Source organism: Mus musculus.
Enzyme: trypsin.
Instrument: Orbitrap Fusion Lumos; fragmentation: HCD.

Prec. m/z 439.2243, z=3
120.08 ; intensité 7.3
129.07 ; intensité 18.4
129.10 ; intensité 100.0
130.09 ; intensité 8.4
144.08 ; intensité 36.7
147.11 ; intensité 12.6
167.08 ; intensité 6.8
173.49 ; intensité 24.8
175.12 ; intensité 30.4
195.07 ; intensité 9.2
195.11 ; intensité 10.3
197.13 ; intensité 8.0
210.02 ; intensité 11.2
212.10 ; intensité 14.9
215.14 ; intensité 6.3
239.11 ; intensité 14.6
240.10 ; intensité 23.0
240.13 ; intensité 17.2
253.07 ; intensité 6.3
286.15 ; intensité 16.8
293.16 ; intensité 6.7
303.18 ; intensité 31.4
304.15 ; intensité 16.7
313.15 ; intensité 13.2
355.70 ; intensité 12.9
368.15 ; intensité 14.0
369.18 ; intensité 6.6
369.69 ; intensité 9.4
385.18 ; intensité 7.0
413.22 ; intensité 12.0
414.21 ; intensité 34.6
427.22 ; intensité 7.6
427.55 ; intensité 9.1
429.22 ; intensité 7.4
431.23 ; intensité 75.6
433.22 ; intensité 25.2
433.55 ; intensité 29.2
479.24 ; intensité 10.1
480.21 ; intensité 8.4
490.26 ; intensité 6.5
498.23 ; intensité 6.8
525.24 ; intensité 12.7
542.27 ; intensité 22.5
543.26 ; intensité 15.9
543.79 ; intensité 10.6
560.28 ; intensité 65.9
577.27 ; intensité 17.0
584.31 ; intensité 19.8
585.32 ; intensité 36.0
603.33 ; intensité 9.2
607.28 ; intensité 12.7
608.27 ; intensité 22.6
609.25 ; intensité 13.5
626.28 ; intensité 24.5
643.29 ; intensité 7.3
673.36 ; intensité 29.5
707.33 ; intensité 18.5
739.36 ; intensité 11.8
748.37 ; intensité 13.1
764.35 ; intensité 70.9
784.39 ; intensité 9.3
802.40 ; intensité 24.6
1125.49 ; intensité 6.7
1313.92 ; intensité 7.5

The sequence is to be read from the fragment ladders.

The precursor, m/z 439.2243 with charge state 3+, has neutral mass 1314.651 Da.

With water plus a proton (19.018) as the starting point, the y ladder from the C-terminus reads:
y1 175.12: +156.10 = R
y2 303.18: +128.06 = Q
y3 431.23: +128.05 = Q
y4 560.28: +129.05 = E
y5 673.36: +113.08 = L/I
y6 802.40: +129.04 = E
Delta (MH+ - last y): 513.26 = a gap, not read here

Putting the steps together: [513.26]ELEQQR. This is not a full sequence. I and L are not distinguished.

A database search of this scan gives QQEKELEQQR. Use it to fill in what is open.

513.26: QQEK, 513.255 by calculation
Whole peptide: calculated 1314.653 Da, measured 1314.651.

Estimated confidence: almost certain, 99%
Peak assignments: {"175.12": "y1", "239.11": "b2-18", "240.10": "b2-17", "286.15": "y2-17", "303.18": "y2", "313.15": "b5-18^2+", "368.15": "b3-18", "369.69": "b6-18^2+", "413.22": "y3-18", "414.21": "y3-17", "431.23": "y3", "433.22": "precursor-18^3+", "433.55": "precursor-17^3+", "542.27": "y4-18", "560.28": "y4", "626.28": "b5-17", "673.36": "y5", "739.36": "b6-17", "784.39": "y6-18", "802.40": "y6"}